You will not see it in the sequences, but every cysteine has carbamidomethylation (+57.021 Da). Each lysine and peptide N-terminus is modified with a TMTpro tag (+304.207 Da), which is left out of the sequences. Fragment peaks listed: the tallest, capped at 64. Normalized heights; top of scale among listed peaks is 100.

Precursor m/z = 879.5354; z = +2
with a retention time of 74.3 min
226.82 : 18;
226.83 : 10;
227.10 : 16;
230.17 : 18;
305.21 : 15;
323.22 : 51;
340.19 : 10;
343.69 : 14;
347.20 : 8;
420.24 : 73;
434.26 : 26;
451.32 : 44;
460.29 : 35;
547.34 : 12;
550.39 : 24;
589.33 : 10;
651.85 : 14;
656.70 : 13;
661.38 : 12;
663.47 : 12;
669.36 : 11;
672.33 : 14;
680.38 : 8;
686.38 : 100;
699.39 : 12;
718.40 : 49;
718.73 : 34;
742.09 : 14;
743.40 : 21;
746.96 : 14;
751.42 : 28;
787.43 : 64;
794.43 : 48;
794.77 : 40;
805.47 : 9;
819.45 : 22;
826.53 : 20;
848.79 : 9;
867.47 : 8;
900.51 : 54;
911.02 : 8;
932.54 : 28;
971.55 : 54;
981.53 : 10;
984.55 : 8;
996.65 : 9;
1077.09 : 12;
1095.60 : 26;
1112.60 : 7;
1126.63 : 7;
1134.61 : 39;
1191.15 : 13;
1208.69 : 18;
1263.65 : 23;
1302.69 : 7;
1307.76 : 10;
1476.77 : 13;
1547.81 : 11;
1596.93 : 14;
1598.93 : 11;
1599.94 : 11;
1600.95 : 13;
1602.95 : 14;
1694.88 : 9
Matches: {"EINTGIYIVK": "high"}
Elemental formula: C69[13C]14H138N14[15N]4O22
Error: -1.2 ppm
Cleavages seen: 9 of 9
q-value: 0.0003
Protein: Bifunctional protein GlmU (glmU, Q6MHV9)
Location: 163-172
Observed mass: 1757.056 Da
Order taken from the database: none
Peak labels: 305.21 [tag ion], 434.26 [b1], 451.32 [y1], 547.34 [b2], 550.39 [y2], 661.38 [b3], 663.47 [y3], 819.45 [b5], 826.53 [y4], 932.54 [b6], 996.65 [y6], 1095.60 [b7], 1208.69 [b8], 1307.76 [b9]

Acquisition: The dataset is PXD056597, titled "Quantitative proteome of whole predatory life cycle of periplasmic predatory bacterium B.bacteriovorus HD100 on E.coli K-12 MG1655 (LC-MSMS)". Organism(s): Bdellovibrio bacteriovorus HD100. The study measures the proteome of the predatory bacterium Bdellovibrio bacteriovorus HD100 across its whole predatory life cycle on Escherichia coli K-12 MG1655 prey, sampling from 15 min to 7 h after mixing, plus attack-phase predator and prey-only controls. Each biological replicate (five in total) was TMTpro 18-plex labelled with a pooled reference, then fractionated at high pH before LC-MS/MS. Sample conditions: strain: HD100 and K-12 MG1655; material: cell pellet; genotype: wild type; medium: Ca/HEPES buffer. Proteolytic enzyme: trypsin. Note that the instrument was Orbitrap Fusion Lumos.